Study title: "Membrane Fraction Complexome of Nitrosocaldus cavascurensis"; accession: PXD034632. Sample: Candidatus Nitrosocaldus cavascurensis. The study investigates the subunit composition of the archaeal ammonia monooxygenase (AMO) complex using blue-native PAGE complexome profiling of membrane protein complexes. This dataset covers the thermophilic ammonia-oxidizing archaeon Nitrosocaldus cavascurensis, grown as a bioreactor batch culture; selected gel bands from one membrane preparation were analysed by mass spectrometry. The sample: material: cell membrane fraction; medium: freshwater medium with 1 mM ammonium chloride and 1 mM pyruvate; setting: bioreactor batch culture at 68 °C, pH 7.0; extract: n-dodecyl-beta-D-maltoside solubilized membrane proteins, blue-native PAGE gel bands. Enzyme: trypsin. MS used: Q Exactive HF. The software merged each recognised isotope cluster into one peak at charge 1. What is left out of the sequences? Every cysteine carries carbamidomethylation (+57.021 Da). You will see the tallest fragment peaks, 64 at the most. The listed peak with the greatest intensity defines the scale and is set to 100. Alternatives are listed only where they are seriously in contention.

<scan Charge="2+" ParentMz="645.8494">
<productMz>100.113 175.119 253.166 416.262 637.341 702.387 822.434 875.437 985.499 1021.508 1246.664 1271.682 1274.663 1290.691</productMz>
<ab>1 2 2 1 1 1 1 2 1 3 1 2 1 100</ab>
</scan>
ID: LREW[+3.9949]ANTLAGR [tentative]
Measured neutral mass: 1289.684 Da
Peak labels:
175.119 → y1
253.166 → b2-NH3
416.262 → y4
637.341 → parent-NH3++
702.387 → y7
875.437 → b7
1021.508 → y9
1290.691 → parent